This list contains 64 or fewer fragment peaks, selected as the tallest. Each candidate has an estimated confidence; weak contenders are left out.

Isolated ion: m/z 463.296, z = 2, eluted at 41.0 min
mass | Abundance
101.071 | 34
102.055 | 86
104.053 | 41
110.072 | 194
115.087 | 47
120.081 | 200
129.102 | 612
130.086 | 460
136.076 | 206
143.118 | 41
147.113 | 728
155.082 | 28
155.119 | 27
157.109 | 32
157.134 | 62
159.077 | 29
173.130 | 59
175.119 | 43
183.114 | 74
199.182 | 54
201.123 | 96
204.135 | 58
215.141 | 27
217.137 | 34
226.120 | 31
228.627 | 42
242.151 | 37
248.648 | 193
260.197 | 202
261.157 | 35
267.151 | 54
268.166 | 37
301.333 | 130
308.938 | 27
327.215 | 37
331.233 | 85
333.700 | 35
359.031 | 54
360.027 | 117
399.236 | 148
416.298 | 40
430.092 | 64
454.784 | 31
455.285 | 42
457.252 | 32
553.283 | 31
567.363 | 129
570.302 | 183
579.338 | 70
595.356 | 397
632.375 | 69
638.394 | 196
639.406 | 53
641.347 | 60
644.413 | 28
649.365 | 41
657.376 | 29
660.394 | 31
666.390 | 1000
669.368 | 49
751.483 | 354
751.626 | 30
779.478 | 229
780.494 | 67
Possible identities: {"RELPVAIK": "fair", "REIPVAIK": "speculative"}
Precursor neutral mass: 924.577 Da
Labelled peaks under the best match:
102.055  Imm-E
129.102  y1-H2O
130.086  y1-NH3
147.113  y1
248.648  b4++
260.197  y2
268.166  internal-PVA
331.233  y3
333.700  b6++
399.236  b3
454.784  prec-NH3++
567.363  a5
595.356  b5
638.394  a6
649.365  b6-NH3
666.390  b6
751.483  a7
779.478  b7

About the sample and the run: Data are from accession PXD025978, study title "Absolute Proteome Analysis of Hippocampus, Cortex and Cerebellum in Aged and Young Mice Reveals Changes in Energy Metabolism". Sample from Mus musculus. The sample: strain: C57BL/10J; extract: SDS lysate, MED FASP LysC and trypsin digest. Protease for the digest: trypsin. Fragmentation by HCD; spectra measured on Q Exactive HF.